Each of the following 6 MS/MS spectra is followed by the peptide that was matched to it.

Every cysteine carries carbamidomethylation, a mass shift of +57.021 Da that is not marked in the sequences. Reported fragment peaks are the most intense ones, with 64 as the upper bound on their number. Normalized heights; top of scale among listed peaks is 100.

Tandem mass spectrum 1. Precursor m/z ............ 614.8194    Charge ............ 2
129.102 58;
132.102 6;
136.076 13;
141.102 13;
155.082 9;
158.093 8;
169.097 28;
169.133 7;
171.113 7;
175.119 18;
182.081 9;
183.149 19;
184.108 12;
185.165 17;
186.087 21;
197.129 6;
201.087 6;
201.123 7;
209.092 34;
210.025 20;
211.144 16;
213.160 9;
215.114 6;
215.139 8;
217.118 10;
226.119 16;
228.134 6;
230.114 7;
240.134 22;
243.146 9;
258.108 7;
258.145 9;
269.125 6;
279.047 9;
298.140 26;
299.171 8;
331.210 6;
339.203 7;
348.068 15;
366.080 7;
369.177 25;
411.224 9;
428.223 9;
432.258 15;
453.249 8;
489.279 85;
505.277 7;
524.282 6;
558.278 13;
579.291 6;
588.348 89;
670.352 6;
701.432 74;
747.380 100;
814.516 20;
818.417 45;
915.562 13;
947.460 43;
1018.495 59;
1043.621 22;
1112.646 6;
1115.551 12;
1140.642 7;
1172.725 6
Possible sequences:
1. LPAEAPAFGAER	very high
Mods: none; Intensity explained: 35%; Taxon: Caenorhabditis elegans; Cleavage: one end was not made by the enzyme
Interpreted peaks:
129.102 58 "n/a";
132.102 6 "n/a";
136.076 13 "n/a";
141.102 13 "n/a";
155.082 9 "n/a";
158.093 8 "y1-NH3";
169.097 28 "n/a";
169.133 7 "n/a";
171.113 7 "n/a";
175.119 18 "y1";
182.081 9 "n/a";
183.149 19 "a2";
184.108 12 "n/a";
185.165 17 "n/a";
186.087 21 "n/a";
197.129 6 "n/a";
201.087 6 "n/a";
201.123 7 "n/a";
209.092 34 "n/a";
210.025 20 "n/a";
211.144 16 "b2";
213.160 9 "n/a";
215.114 6 "n/a";
215.139 8 "n/a";
217.118 10 "n/a";
226.119 16 "n/a";
228.134 6 "n/a";
230.114 7 "n/a";
240.134 22 "int. APA";
243.146 9 "n/a";
258.108 7 "int. GAE";
258.145 9 "n/a";
269.125 6 "n/a";
279.047 9 "n/a";
298.140 26 "int. PAE";
299.171 8 "n/a";
331.210 6 "n/a";
339.203 7 "n/a";
348.068 15 "n/a";
366.080 7 "n/a";
369.177 25 "int. PAEA";
411.224 9 "b4";
428.223 9 "n/a";
432.258 15 "n/a";
453.249 8 "n/a";
489.279 85 "n/a";
505.277 7 "n/a";
524.282 6 "n/a";
558.278 13 "y11^2+";
579.291 6 "y5";
588.348 89 "n/a";
670.352 6 "n/a";
701.432 74 "n/a";
747.380 100 "y7";
814.516 20 "n/a";
818.417 45 "y8";
915.562 13 "n/a";
947.460 43 "y9";
1018.495 59 "y10";
1043.621 22 "n/a";
1112.646 6 "n/a";
1115.551 12 "y11";
1140.642 7 "n/a";
1172.725 6 "n/a"

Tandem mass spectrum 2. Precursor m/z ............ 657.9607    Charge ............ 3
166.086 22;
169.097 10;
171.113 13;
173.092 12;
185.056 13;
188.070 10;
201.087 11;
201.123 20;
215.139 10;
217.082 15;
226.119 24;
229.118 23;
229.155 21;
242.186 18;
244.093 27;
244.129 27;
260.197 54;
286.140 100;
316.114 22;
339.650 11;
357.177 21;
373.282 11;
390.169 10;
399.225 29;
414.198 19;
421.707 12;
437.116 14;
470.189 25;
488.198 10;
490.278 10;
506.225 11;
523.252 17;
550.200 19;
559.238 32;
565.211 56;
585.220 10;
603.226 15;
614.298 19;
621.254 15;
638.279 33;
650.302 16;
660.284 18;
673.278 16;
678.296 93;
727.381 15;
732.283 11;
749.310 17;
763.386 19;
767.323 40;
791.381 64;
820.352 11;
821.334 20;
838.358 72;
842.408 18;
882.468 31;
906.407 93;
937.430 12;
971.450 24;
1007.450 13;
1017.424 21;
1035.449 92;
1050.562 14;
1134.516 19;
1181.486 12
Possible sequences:
1. KCM[+15.9949]ELIDEVAEDKDNF	very high
Mods: oxidation on M3; Intensity explained: 64%; Taxon: Caenorhabditis elegans; Cleavage: one end was not made by the enzyme
Interpreted peaks:
166.086 22 "y1";
169.097 10 "n/a";
171.113 13 "int. VA";
173.092 12 "int. AE-CO";
185.056 13 "n/a";
188.070 10 "n/a";
201.087 11 "int. AE";
201.123 20 "int. ID-CO";
215.139 10 "n/a";
217.082 15 "n/a";
226.119 24 "n/a";
229.118 23 "int. ID";
229.155 21 "n/a";
242.186 18 "n/a";
244.093 27 "n/a";
244.129 27 "int. DK";
260.197 54 "n/a";
286.140 100 "n/a";
316.114 22 "int. AED";
339.650 11 "b5^2+";
357.177 21 "n/a";
373.282 11 "n/a";
390.169 10 "int. M[+15.9949]EL";
399.225 29 "n/a";
414.198 19 "n/a";
421.707 12 "n/a";
437.116 14 "int. CM[+15.9949]E";
470.189 25 "n/a";
488.198 10 "int. EDKD";
490.278 10 "n/a";
506.225 11 "y4-NH3";
523.252 17 "y4";
550.200 19 "int. CM[+15.9949]EL";
559.238 32 "n/a";
565.211 56 "b4";
585.220 10 "n/a";
603.226 15 "n/a";
614.298 19 "b5-CH4SO";
621.254 15 "y5-NH3";
638.279 33 "y5";
650.302 16 "a5";
660.284 18 "b5-H2O";
673.278 16 "n/a";
678.296 93 "b5";
727.381 15 "b6-CH4SO";
732.283 11 "n/a";
749.310 17 "y6-H2O";
763.386 19 "a6";
767.323 40 "y6";
791.381 64 "b6";
820.352 11 "y7-H2O";
821.334 20 "y7-NH3";
838.358 72 "y7";
842.408 18 "b7-CH4SO";
882.468 31 "n/a";
906.407 93 "b7";
937.430 12 "y8";
971.450 24 "b8-CH4SO";
1007.450 13 "a8";
1017.424 21 "n/a";
1035.449 92 "b8";
1050.562 14 "n/a";
1134.516 19 "b9";
1181.486 12 "y10"

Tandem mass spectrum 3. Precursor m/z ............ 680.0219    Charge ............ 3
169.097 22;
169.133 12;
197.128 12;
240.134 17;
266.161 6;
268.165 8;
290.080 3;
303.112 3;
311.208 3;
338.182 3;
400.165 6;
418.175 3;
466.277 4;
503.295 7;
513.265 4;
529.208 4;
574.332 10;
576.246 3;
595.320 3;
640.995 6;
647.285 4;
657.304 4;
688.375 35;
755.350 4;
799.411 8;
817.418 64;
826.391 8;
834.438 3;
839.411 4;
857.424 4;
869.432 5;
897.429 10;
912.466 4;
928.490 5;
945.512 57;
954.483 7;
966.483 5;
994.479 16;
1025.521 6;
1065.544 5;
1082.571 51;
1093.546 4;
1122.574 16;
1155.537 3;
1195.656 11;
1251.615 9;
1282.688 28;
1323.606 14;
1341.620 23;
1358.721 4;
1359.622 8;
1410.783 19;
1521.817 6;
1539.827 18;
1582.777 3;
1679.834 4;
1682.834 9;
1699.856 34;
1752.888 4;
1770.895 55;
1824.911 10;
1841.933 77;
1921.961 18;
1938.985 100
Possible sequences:
1. VPAACEKSIHKENASRIQ	very high
Mods: only the fixed ones; Intensity explained: 81%; Taxon: Caenorhabditis elegans; Cleavage: one end was not made by the enzyme
Interpreted peaks:
169.097 22 "int. PA";
169.133 12 "a2";
197.128 12 "b2";
240.134 17 "int. PAA";
266.161 6 "int. HK";
268.165 8 "b3";
290.080 3 "int. CE";
303.112 3 "int. AAC";
311.208 3 "n/a";
338.182 3 "int. SIH";
400.165 6 "int. PAAC";
418.175 3 "int. CEK";
466.277 4 "int. KSIH";
503.295 7 "y4";
513.265 4 "n/a";
529.208 4 "int. PAACE";
574.332 10 "y5";
576.246 3 "n/a";
595.320 3 "n/a";
640.995 6 "n/a";
647.285 4 "n/a";
657.304 4 "int. PAACEK";
688.375 35 "y6";
755.350 4 "n/a";
799.411 8 "y7-H2O";
817.418 64 "y7";
826.391 8 "n/a";
834.438 3 "n/a";
839.411 4 "n/a";
857.424 4 "n/a";
869.432 5 "n/a";
897.429 10 "n/a";
912.466 4 "y16-H2O^2+";
928.490 5 "y8-NH3";
945.512 57 "y8";
954.483 7 "n/a";
966.483 5 "n/a";
994.479 16 "n/a";
1025.521 6 "n/a";
1065.544 5 "y9-NH3";
1082.571 51 "y9";
1093.546 4 "b10";
1122.574 16 "n/a";
1155.537 3 "n/a";
1195.656 11 "y10";
1251.615 9 "n/a";
1282.688 28 "y11";
1323.606 14 "n/a";
1341.620 23 "n/a";
1358.721 4 "n/a";
1359.622 8 "n/a";
1410.783 19 "y12";
1521.817 6 "y13-H2O";
1539.827 18 "y13";
1582.777 3 "n/a";
1679.834 4 "n/a";
1682.834 9 "y14-NH3";
1699.856 34 "y14";
1752.888 4 "y15-H2O";
1770.895 55 "y15";
1824.911 10 "y16-NH3";
1841.933 77 "y16";
1921.961 18 "y17-NH3";
1938.985 100 "y17"

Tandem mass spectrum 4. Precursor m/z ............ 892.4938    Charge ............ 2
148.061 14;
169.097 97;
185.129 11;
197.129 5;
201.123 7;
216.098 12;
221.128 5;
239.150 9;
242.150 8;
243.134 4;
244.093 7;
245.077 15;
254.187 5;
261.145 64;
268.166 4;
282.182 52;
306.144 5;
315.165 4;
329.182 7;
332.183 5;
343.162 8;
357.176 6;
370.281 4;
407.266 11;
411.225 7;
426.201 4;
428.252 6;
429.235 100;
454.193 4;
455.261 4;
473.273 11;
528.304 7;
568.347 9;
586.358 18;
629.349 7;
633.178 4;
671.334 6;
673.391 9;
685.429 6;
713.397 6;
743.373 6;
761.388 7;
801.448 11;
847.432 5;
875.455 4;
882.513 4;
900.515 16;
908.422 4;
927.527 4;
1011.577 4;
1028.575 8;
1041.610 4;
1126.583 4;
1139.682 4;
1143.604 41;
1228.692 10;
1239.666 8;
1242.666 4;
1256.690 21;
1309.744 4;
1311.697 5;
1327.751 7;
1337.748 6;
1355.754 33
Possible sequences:
1. SEKKISQVQDIVPALE	very high
Mods: none; Intensity explained: 80%; Cleavage: one end was not made by the enzyme
Interpreted peaks:
148.061 14 "y1";
169.097 97 "int. PA";
185.129 11 "int. AL";
197.129 5 "int. VP";
201.123 7 "int. IS";
216.098 12 "int. SQ";
221.128 5 "n/a";
239.150 9 "n/a";
242.150 8 "n/a";
243.134 4 "y2-H2O";
244.093 7 "int. QD";
245.077 15 "n/a";
254.187 5 "n/a";
261.145 64 "y2";
268.166 4 "int. VPA";
282.182 52 "int. PAL";
306.144 5 "n/a";
315.165 4 "int. SQV";
329.182 7 "int. ISQ";
332.183 5 "y3";
343.162 8 "int. VQD";
357.176 6 "int. QDI";
370.281 4 "int. KKI";
407.266 11 "n/a";
411.225 7 "y4-H2O";
426.201 4 "n/a";
428.252 6 "int. ISQV";
429.235 100 "y4";
454.193 4 "n/a";
455.261 4 "b4-H2O";
473.273 11 "b4";
528.304 7 "y5";
568.347 9 "b5-H2O";
586.358 18 "b5";
629.349 7 "n/a";
633.178 4 "n/a";
671.334 6 "n/a";
673.391 9 "b6";
685.429 6 "n/a";
713.397 6 "n/a";
743.373 6 "n/a";
761.388 7 "n/a";
801.448 11 "b7";
847.432 5 "n/a";
875.455 4 "n/a";
882.513 4 "b8-H2O";
900.515 16 "b8";
908.422 4 "n/a";
927.527 4 "n/a";
1011.577 4 "n/a";
1028.575 8 "b9";
1041.610 4 "n/a";
1126.583 4 "b10-NH3";
1139.682 4 "n/a";
1143.604 41 "b10";
1228.692 10 "a11";
1239.666 8 "b11-NH3";
1242.666 4 "n/a";
1256.690 21 "b11";
1309.744 4 "n/a";
1311.697 5 "n/a";
1327.751 7 "n/a";
1337.748 6 "b12-H2O";
1355.754 33 "b12"

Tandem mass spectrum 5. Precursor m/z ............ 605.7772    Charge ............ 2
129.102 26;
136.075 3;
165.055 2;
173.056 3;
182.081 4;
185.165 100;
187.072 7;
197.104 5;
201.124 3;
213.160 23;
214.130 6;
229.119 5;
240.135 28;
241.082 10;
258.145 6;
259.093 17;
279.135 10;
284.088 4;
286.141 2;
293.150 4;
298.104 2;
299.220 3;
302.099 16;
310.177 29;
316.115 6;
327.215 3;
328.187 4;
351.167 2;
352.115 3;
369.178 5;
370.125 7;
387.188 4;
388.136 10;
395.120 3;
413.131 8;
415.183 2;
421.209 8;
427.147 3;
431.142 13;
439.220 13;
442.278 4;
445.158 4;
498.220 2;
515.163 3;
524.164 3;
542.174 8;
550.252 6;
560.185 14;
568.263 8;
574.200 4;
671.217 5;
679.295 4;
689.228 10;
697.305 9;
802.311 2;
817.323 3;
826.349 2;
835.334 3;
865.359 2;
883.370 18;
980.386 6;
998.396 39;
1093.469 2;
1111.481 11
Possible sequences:
1. VLDGEEEEKY	very high
Mods: none; Intensity explained: 77%; Taxon: Caenorhabditis elegans; Cleavage: one end was not made by the enzyme
Interpreted peaks:
129.102 26 "n/a";
136.075 3 "Y immonium";
165.055 2 "n/a";
173.056 3 "int. DG";
182.081 4 "y1";
185.165 100 "a2";
187.072 7 "int. GE";
197.104 5 "n/a";
201.124 3 "int. LD-CO";
213.160 23 "b2";
214.130 6 "n/a";
229.119 5 "int. LD";
240.135 28 "int. EK-H2O";
241.082 10 "int. EE-H2O";
258.145 6 "int. EK";
259.093 17 "int. EE";
279.135 10 "n/a";
284.088 4 "int. DGE-H2O";
286.141 2 "int. LDG";
293.150 4 "y2-NH3";
298.104 2 "int. GEE-H2O";
299.220 3 "n/a";
302.099 16 "int. DGE";
310.177 29 "y2";
316.115 6 "int. GEE";
327.215 3 "n/a";
328.187 4 "b3";
351.167 2 "n/a";
352.115 3 "n/a";
369.178 5 "int. EEK-H2O";
370.125 7 "int. EEE-H2O";
387.188 4 "int. EEK";
388.136 10 "int. EEE";
395.120 3 "n/a";
413.131 8 "n/a";
415.183 2 "int. LDGE";
421.209 8 "y3-H2O";
427.147 3 "n/a";
431.142 13 "int. DGEE";
439.220 13 "y3";
442.278 4 "n/a";
445.158 4 "int. GEEE";
498.220 2 "n/a";
515.163 3 "n/a";
524.164 3 "n/a";
542.174 8 "n/a";
550.252 6 "y4-H2O";
560.185 14 "n/a";
568.263 8 "y4";
574.200 4 "n/a";
671.217 5 "n/a";
679.295 4 "y5-H2O";
689.228 10 "n/a";
697.305 9 "y5";
802.311 2 "n/a";
817.323 3 "n/a";
826.349 2 "y6";
835.334 3 "n/a";
865.359 2 "y7-H2O";
883.370 18 "y7";
980.386 6 "y8-H2O";
998.396 39 "y8";
1093.469 2 "y9-H2O";
1111.481 11 "y9"

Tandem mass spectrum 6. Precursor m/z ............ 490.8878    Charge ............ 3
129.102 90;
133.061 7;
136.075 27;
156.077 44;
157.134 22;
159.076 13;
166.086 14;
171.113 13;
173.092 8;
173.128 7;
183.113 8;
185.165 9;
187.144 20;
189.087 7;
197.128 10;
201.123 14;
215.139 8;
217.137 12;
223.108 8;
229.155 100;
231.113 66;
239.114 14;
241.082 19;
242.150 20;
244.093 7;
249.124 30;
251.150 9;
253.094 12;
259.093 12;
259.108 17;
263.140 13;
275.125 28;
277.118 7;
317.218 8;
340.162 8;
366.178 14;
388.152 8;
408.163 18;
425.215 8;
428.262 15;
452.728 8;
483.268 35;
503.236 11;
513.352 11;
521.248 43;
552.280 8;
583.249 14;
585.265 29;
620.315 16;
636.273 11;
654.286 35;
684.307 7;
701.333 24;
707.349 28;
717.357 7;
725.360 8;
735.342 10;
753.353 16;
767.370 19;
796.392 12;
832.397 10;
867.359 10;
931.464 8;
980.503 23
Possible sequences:
1. EFEEAGTSVIDHH	very high
Mods: none; Intensity explained: 21%; Taxon: Caenorhabditis elegans; Cleavage: one end was not made by the enzyme
Interpreted peaks:
129.102 90 "n/a";
133.061 7 "n/a";
136.075 27 "n/a";
156.077 44 "y1";
157.134 22 "n/a";
159.076 13 "n/a";
166.086 14 "n/a";
171.113 13 "n/a";
173.092 8 "n/a";
173.128 7 "n/a";
183.113 8 "n/a";
185.165 9 "n/a";
187.144 20 "n/a";
189.087 7 "n/a";
197.128 10 "n/a";
201.123 14 "n/a";
215.139 8 "n/a";
217.137 12 "n/a";
223.108 8 "n/a";
229.155 100 "n/a";
231.113 66 "n/a";
239.114 14 "n/a";
241.082 19 "n/a";
242.150 20 "n/a";
244.093 7 "n/a";
249.124 30 "a2";
251.150 9 "n/a";
253.094 12 "n/a";
259.093 12 "n/a";
259.108 17 "b2-H2O";
263.140 13 "n/a";
275.125 28 "y2-H2O";
277.118 7 "b2";
317.218 8 "n/a";
340.162 8 "n/a";
366.178 14 "n/a";
388.152 8 "b3-H2O";
408.163 18 "y3";
425.215 8 "n/a";
428.262 15 "n/a";
452.728 8 "n/a";
483.268 35 "n/a";
503.236 11 "y4-H2O";
513.352 11 "n/a";
521.248 43 "y4";
552.280 8 "n/a";
583.249 14 "n/a";
585.265 29 "n/a";
620.315 16 "y5";
636.273 11 "n/a";
654.286 35 "n/a";
684.307 7 "n/a";
701.333 24 "n/a";
707.349 28 "y6";
717.357 7 "n/a";
725.360 8 "n/a";
735.342 10 "n/a";
753.353 16 "n/a";
767.370 19 "n/a";
796.392 12 "n/a";
832.397 10 "n/a";
867.359 10 "n/a";
931.464 8 "n/a";
980.503 23 "n/a"

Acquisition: The sample was taken from Caenorhabditis elegans. The study asks whether the disordered C-terminal domain of the synaptonemal complex protein SYP-4 carries phosphorylation sites that regulate meiotic crossovers in C. elegans. HA-tagged SYP-4 was immunoprecipitated from meiotic nuclei of synchronised young adults (three biological replicates; two trypsin-digested, one chymotrypsin-digested) and analysed for phosphosites. There are no treatment or genotype comparisons. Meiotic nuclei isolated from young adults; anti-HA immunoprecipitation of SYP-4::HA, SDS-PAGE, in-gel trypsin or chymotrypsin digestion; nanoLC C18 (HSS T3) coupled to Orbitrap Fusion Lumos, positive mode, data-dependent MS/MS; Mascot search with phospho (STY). Proteins were digested with chymotrypsin.